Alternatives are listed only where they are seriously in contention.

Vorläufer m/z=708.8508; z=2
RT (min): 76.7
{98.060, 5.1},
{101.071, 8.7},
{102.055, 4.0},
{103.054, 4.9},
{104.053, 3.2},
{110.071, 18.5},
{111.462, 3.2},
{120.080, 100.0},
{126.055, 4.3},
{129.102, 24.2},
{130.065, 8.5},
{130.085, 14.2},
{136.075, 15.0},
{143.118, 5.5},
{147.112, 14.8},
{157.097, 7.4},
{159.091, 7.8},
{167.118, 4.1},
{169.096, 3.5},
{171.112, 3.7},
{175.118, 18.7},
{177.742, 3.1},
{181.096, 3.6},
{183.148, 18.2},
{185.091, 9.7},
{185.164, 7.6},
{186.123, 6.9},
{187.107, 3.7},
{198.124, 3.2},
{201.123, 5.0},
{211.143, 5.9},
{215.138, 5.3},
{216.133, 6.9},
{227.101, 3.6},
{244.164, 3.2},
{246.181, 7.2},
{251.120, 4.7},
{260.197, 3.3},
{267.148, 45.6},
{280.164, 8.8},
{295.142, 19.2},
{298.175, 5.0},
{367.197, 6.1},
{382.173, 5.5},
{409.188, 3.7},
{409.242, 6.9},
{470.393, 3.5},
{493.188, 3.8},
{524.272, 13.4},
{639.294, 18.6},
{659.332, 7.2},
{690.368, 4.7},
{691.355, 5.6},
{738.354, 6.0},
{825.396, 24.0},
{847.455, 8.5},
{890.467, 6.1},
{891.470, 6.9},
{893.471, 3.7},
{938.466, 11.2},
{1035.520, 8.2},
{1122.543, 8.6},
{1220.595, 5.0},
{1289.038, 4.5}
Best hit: FFSPLSVN[+0.9840]DYVK (prob. 0.99)
Modified residues: deamidation on N8; Formula: C68H97N13O20; Theoretical neutral mass: 1415.6973 Da; Error: -7.2 ppm; Bonds covered: 10 of 11; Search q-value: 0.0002; Measured neutral mass: 1415.687 Da
Fragment assignments:
{98.060, 5.1} = unknown,
{101.071, 8.7} = unknown,
{102.055, 4.0} = unknown,
{103.054, 4.9} = unknown,
{104.053, 3.2} = unknown,
{110.071, 18.5} = unknown,
{111.462, 3.2} = unknown,
{120.080, 100.0} = imm. F,
{126.055, 4.3} = unknown,
{129.102, 24.2} = y1-H2O,
{130.065, 8.5} = unknown,
{130.085, 14.2} = y1-NH3,
{136.075, 15.0} = imm. Y,
{143.118, 5.5} = unknown,
{147.112, 14.8} = y1,
{157.097, 7.4} = internal-SP-CO,
{159.091, 7.8} = unknown,
{167.118, 4.1} = unknown,
{169.096, 3.5} = internal-SV-H2O,
{171.112, 3.7} = unknown,
{175.118, 18.7} = unknown,
{177.742, 3.1} = unknown,
{181.096, 3.6} = unknown,
{183.148, 18.2} = internal-PL-CO,
{185.091, 9.7} = internal-SP,
{185.164, 7.6} = unknown,
{186.123, 6.9} = unknown,
{187.107, 3.7} = internal-SV,
{198.124, 3.2} = unknown,
{201.123, 5.0} = internal-LS,
{211.143, 5.9} = internal-PL,
{215.138, 5.3} = unknown,
{216.133, 6.9} = unknown,
{227.101, 3.6} = unknown,
{244.164, 3.2} = unknown,
{246.181, 7.2} = y2,
{251.120, 4.7} = unknown,
{260.197, 3.3} = unknown,
{267.148, 45.6} = a2,
{280.164, 8.8} = internal-SPL-H2O,
{295.142, 19.2} = b2,
{298.175, 5.0} = internal-SPL,
{367.197, 6.1} = unknown,
{382.173, 5.5} = b3,
{409.188, 3.7} = unknown,
{409.242, 6.9} = y3,
{470.393, 3.5} = unknown,
{493.188, 3.8} = internal-VN[+0.9840]DY,
{524.272, 13.4} = y4,
{639.294, 18.6} = y5,
{659.332, 7.2} = unknown,
{690.368, 4.7} = unknown,
{691.355, 5.6} = unknown,
{738.354, 6.0} = y6,
{825.396, 24.0} = y7,
{847.455, 8.5} = unknown,
{890.467, 6.1} = unknown,
{891.470, 6.9} = unknown,
{893.471, 3.7} = unknown,
{938.466, 11.2} = y8,
{1035.520, 8.2} = y9,
{1122.543, 8.6} = y10,
{1220.595, 5.0} = unknown,
{1289.038, 4.5} = unknown

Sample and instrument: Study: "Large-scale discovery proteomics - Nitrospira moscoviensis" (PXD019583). The origin of the sample is Nitrospira moscoviensis. Experimental condition: run type: fraction series; strain: M-1; genome: NZ_CP011801.1; material: cells; medium: NOB mineral salts medium with nitrite; setting: membrane bioreactor, steady state; extract: soluble protein fraction, high pH reversed-phase fractionated; fraction: high pH fraction 6. Protein digestion was performed with trypsin. Recorded on Q Exactive.